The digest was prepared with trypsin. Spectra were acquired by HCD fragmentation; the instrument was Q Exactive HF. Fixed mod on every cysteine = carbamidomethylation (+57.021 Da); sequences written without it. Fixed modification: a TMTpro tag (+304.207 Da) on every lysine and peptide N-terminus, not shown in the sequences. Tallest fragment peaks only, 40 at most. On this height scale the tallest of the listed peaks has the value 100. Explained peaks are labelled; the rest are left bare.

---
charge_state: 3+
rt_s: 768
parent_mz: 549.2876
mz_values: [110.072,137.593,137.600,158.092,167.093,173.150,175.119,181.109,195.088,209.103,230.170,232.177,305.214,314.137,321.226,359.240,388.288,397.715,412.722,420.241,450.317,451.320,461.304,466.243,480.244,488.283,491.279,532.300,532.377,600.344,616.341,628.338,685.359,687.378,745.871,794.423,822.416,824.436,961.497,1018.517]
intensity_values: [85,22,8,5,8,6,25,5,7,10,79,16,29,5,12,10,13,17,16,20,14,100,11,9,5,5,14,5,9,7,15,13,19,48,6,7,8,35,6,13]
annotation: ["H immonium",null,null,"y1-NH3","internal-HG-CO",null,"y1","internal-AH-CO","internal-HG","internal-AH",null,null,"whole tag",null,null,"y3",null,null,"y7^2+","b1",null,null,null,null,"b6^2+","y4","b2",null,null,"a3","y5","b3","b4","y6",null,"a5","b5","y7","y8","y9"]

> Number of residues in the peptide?
It has 12 residues.

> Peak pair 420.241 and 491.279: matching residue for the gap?
Gap 71.038: alanine (A), residue mass 71.037.

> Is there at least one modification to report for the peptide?
None.

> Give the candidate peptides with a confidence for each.
DAHGHHAQEALR (99%)

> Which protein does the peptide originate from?
Large ribosomal subunit protein uL16z (RPL10A, Q93VT9), residues 142 to 153; the same sequence is also encoded elsewhere (other genes: 2).

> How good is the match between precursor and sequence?
Theory gives m/z 549.2875; the error is then +0.3 ppm.

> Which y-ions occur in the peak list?
y1, y3, y4, y5, y6, y7, y8 and y9.

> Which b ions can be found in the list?
b1, b2, b3, b4, b5 and b6.